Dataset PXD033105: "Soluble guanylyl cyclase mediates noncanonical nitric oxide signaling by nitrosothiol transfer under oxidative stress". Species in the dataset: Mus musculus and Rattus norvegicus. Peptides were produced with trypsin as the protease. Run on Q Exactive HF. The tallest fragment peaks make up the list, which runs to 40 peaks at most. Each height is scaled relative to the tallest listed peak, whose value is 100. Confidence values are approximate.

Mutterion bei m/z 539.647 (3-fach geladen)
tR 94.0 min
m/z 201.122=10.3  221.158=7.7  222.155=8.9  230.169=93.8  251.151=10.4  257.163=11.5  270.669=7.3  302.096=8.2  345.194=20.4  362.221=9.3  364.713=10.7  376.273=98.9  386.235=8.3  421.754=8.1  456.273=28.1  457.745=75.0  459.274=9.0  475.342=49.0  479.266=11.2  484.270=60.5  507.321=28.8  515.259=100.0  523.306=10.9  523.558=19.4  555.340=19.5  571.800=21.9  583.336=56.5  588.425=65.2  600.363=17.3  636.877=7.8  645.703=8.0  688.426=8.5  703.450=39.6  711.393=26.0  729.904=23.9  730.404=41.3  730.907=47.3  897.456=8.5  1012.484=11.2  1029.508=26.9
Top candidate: [+229.1629]-DRVQADDLVK[+229.1629] [high]
PTMs: a TMT 6/10/11-plex tag on the N-terminus and a TMT 6/10/11-plex tag on K10 | Elemental formula: C64[13C]8H123N17[15N]2O22 | Explained intensity: 71% | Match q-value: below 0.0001 | Order taken from the database: A5-D6
Peak labels: 376.273 -> y1, 475.342 -> y2, 588.425 -> y3, 703.450 -> y4, 636.877 -> y9++, 345.194 -> b1, 251.151 -> b2++, 600.363 -> b3, 364.713 -> b4++, 457.745 -> b6++, 1029.508 -> b7, 515.259 -> b7++, 571.800 -> b8++, 484.270 -> b2-NH3, 583.336 -> b3-NH3, 711.393 -> b4-NH3, 897.456 -> b6-NH3, 1012.484 -> b7-NH3, 302.096 -> int(ADD), 230.169 -> cleaved tag